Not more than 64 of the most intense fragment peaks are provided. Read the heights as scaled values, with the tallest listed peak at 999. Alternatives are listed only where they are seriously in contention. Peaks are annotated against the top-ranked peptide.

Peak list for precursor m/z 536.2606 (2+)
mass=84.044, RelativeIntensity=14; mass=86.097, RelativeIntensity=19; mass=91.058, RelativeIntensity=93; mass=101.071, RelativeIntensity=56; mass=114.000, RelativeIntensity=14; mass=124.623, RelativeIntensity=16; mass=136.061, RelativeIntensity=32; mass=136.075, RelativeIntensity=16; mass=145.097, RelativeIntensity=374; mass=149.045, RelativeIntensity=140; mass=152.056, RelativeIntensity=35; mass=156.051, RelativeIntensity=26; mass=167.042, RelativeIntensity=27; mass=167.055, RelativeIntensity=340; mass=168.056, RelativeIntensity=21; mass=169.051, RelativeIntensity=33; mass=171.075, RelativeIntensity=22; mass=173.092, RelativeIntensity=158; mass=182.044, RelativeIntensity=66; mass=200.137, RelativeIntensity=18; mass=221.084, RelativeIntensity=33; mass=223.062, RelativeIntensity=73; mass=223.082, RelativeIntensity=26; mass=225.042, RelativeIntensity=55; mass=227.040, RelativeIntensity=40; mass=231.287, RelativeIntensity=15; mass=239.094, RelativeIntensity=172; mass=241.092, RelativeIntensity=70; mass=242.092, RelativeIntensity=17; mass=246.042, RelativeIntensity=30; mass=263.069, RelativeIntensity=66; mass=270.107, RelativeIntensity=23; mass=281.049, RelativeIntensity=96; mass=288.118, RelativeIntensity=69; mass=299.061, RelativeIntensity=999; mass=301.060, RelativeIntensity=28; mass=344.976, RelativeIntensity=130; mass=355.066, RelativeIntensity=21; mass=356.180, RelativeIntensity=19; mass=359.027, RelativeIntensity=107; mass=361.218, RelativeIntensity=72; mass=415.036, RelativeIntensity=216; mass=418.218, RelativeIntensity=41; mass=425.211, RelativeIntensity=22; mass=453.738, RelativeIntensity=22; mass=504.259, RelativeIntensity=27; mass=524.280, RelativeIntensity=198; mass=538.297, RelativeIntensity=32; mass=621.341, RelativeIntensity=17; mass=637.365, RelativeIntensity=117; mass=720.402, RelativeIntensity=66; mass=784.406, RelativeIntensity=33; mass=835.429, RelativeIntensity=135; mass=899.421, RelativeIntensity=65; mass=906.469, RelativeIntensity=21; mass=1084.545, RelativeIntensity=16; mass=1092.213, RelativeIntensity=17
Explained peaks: 361.22 = y3 +SRV | 524.28 = y4 +Y | 637.37 = y5 +I | 784.41 = y6 +M(+15.99) | 899.42 = y7 +D | 173.09 = b2 +TA | 288.12 = b3 +D | 720.40 = y6-CH4SO | 835.43 = y7-CH4SO | 906.47 = y8-CH4SO | 270.11 = b3-H2O | 145.10 = a2 | 504.26 = precursor-CH4SO++ | 86.10 = L/I immonium | 136.08 = Y immonium
Assignment: TADM(+15.99)IYSRV
Estimated probability: 99%
PTMs: oxidation on M4
Chemical formula: C45H74N12O16S
Monoisotopic mass: 1070.5066 Da
Cleavages seen: 5 of 8
Protein: E3 ubiquitin-protein ligase RNF213 (RNF213, Q63HN8)
Protein positions: 2456-2464
Organism: Homo sapiens
Measured neutral mass: 1070.507 Da

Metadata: The sample was obtained from Homo sapiens. No enzymatic digestion preceded the measurement of these peptides. Run on Q Exactive HF.